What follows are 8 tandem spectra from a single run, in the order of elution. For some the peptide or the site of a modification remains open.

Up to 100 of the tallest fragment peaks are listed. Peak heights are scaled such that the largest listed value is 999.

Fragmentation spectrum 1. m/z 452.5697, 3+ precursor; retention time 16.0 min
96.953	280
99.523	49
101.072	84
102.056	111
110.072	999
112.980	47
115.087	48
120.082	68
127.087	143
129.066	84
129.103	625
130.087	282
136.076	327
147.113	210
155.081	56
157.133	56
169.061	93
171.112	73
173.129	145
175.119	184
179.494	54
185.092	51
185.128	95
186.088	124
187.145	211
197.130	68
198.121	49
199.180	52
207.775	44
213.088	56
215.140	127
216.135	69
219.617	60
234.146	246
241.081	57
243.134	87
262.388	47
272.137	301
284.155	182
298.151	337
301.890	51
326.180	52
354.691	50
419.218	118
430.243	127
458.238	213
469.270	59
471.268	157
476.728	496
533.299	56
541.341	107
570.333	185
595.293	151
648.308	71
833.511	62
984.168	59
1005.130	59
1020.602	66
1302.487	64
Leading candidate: RN(deam)SVHLEDAVSK
Certainty: 0.99
Alternative assignments: none
Explained intensity: 55%
Peak labels:
102.056 → E immonium
110.072 → H immonium
129.103 → y1-H2O
130.087 → y1-NH3
147.113 → y1
171.112 → AV internal
215.140 → LE-CO internal
216.135 → y2-H2O
234.146 → y2
243.134 → LE internal
272.137 → b2
298.151 → b5++
354.691 → b6++
419.218 → b7++
430.243 → a4
458.238 → b4
476.728 → b8++
595.293 → b5
648.308 → y6

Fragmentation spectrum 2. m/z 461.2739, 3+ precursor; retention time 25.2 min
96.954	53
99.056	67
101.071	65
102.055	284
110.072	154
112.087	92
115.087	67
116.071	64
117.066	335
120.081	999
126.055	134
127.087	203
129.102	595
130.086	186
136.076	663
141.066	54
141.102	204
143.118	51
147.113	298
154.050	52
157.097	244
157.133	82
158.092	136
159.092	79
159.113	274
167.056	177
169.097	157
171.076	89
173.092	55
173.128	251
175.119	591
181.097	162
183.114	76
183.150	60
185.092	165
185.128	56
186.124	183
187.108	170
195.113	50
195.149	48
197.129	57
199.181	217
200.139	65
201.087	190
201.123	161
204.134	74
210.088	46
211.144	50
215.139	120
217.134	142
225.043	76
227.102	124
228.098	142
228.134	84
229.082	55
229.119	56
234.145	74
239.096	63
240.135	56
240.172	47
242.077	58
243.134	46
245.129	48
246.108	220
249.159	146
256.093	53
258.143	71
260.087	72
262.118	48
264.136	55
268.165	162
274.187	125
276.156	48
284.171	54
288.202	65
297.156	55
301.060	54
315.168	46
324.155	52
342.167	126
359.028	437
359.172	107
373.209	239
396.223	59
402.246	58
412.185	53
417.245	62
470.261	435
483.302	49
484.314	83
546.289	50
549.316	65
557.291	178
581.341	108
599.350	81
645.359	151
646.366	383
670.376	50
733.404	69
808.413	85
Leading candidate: (cam)-VKGGLSIISPPEK
Certainty: 0.75
Alternative assignments: VK(cam)GGLSIISPPEK 0.10
Peak labels (top candidate):
102.055 → E immonium
129.102 → a1
130.086 → y1-NH3
147.113 → y1
157.097 → b1
187.108 → y3++
228.134 → GGL internal
258.143 → y2-H2O
268.165 → b2-NH3
276.156 → y2
315.168 → GGLS internal
324.155 → PPE internal
373.209 → y3
470.261 → y4
549.316 → y11++
557.291 → y5
581.341 → b6-H2O
599.350 → b6
670.376 → y6

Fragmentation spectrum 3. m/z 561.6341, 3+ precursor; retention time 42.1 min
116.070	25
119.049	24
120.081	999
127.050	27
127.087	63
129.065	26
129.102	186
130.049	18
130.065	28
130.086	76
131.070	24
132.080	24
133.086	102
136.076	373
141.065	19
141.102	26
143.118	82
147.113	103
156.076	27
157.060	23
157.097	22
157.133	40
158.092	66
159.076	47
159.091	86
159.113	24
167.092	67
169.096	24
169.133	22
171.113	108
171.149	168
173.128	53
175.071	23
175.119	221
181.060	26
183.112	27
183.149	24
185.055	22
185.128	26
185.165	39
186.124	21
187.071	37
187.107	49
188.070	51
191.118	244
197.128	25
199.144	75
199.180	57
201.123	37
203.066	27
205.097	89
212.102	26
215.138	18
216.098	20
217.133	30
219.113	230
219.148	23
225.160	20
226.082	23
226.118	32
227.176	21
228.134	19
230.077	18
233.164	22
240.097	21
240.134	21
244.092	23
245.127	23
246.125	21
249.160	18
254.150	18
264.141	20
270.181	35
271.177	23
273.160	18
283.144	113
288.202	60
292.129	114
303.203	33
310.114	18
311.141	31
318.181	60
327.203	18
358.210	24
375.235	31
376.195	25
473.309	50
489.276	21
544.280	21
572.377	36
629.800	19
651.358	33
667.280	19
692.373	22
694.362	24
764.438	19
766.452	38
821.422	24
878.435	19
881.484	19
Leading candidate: AFVVVGDNN(deam)GHVGLGVK
Certainty: 0.85
Alternative assignments: none
Explained intensity: 38%
Peak labels:
120.081 → F immonium
129.102 → y1-H2O
130.086 → y1-NH3
147.113 → y1
191.118 → a2
219.113 → b2
228.134 → GLG internal
270.181 → VGL internal
303.203 → y3
310.114 → N(deam)GH internal
318.181 → b3
327.203 → VGLG internal
473.309 → y5
572.377 → y6
766.452 → y8
881.484 → y9

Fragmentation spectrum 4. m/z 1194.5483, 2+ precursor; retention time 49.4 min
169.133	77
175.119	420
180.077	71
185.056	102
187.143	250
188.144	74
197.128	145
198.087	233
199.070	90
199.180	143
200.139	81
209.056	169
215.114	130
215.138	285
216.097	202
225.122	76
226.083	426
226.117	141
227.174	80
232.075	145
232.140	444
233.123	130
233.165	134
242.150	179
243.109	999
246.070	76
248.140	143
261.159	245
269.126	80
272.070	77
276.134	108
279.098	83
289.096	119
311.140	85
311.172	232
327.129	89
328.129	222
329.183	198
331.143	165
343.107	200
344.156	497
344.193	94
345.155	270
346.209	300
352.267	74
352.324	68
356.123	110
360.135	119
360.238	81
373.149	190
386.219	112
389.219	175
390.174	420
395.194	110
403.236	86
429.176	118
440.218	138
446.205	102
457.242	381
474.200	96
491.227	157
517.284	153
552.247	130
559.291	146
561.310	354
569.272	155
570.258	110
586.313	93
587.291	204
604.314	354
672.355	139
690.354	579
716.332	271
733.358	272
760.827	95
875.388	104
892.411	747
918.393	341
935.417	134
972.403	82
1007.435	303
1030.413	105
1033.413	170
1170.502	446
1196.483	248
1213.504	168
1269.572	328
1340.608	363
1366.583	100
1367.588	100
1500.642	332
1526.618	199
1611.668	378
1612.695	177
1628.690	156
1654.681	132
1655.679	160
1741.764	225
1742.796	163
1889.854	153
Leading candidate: none found

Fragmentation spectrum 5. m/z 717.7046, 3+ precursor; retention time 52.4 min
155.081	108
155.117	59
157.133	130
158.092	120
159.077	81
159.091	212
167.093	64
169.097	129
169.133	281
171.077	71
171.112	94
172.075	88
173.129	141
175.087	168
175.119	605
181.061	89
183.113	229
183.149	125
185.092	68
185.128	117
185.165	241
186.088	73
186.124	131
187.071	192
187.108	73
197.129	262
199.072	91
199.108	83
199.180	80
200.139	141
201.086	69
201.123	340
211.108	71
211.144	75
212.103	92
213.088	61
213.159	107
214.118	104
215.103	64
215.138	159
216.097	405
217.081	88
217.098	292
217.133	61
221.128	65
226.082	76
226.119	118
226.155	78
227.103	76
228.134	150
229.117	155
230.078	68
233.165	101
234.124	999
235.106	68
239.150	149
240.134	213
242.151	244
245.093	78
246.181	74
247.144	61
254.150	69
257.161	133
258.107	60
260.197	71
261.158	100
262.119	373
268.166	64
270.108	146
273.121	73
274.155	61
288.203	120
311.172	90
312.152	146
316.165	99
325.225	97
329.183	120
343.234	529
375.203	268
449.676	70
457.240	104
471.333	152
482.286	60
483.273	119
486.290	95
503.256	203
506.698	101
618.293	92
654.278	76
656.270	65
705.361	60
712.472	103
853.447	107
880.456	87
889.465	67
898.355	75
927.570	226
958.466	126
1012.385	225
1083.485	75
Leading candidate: NFLAGEEDNVISQIQKPVK + a sodium ion in place of a proton (+21.982 Da) (site open)
Certainty: 0.90
Alternative assignments: none
Peak labels:
234.124 → a2
242.151 → LAG internal
245.093 → b2-NH3
246.181 → y2
262.119 → b2
311.172 → ISQ-H2O internal
325.225 → y3-H2O
329.183 → ISQ internal
343.234 → y3
375.203 → b3
457.240 → SQIQ internal
471.333 → y4
503.256 → b5
654.278 → b6
712.472 → y6
853.447 → y15++
880.456 → y16-NH3++
898.355 → b8
927.570 → y8
1012.385 → b9

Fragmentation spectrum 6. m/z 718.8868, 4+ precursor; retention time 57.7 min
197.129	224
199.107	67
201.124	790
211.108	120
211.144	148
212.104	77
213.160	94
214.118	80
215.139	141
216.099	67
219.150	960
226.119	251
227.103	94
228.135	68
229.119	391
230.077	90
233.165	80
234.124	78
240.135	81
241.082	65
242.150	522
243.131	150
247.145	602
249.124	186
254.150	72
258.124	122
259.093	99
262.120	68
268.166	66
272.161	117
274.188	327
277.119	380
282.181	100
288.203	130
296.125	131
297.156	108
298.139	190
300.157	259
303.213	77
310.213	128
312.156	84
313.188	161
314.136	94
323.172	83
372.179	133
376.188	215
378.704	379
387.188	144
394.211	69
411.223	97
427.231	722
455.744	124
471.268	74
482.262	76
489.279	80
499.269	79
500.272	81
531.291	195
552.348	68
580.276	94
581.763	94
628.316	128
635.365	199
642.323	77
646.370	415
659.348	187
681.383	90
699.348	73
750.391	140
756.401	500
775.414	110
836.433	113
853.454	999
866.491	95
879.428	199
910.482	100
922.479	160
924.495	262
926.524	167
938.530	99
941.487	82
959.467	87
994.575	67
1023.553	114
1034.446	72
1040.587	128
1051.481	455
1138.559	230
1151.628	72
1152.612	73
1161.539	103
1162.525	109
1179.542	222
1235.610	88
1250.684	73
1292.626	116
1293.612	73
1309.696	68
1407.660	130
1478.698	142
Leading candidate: AAVAWEAGK(cam)PLVIEEVEVAPPQAGEVR
Certainty: 0.70
Alternative assignments: none
Peak labels:
242.150 → b3
268.166 → VAP internal
274.188 → y2
297.156 → PQA internal
300.157 → EVA internal
310.213 → PLV internal
313.188 → b4
323.172 → PPQ internal
372.179 → IEE internal
378.704 → y7++
394.211 → APPQ internal
427.231 → y8++
499.269 → b5
531.291 → y5
580.276 → PPQAGE internal
628.316 → b6
642.323 → y6-NH3
659.348 → y6
681.383 → PLVIEE internal
699.348 → b7
756.401 → y7
836.433 → y8-NH3
853.454 → y8
924.495 → y9
941.487 → b9
1023.553 → y10
1151.628 → b11
1152.612 → y11
1250.684 → b12

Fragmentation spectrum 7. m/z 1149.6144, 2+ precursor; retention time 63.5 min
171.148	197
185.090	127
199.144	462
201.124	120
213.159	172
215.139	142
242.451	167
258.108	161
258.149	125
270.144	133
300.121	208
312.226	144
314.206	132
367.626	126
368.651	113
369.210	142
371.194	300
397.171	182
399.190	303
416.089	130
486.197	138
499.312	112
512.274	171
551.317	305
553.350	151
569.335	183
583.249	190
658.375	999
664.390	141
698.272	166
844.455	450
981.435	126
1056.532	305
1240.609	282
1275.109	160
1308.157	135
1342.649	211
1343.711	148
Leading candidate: VVITSSISAVTPSPDWPSDVIK
Certainty: 0.90
Alternative assignments: none
Explained intensity: 52%
Peak labels:
171.148 → a2
199.144 → b2
300.121 → SPD internal
312.226 → b3
314.206 → VIT internal
369.210 → AVTP internal
397.171 → PSPD internal
486.197 → SPDW internal
512.274 → PSDVI internal
583.249 → PSPDW internal
658.375 → y6
698.272 → PDWPSD internal
844.455 → y7
1056.532 → y9
1240.609 → y11

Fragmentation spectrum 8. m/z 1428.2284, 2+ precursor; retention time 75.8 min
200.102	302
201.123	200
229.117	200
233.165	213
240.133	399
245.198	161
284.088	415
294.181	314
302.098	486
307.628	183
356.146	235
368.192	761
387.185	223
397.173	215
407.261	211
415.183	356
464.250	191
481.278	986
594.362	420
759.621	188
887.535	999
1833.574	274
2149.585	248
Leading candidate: EGDLVYGVTNWEEYSLIPAAQIIFK
Certainty: 0.60
Alternative assignments: none
Peak labels:
240.133 → PAA internal
284.088 → b3-H2O
294.181 → y2
302.098 → b3
368.192 → PAAQ internal
387.185 → a4
397.173 → b4-H2O
407.261 → y3
415.183 → b4
481.278 → PAAQI internal
594.362 → PAAQII internal
887.535 → y8

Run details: Protease: trypsin. The spectra were recorded with HCD fragmentation.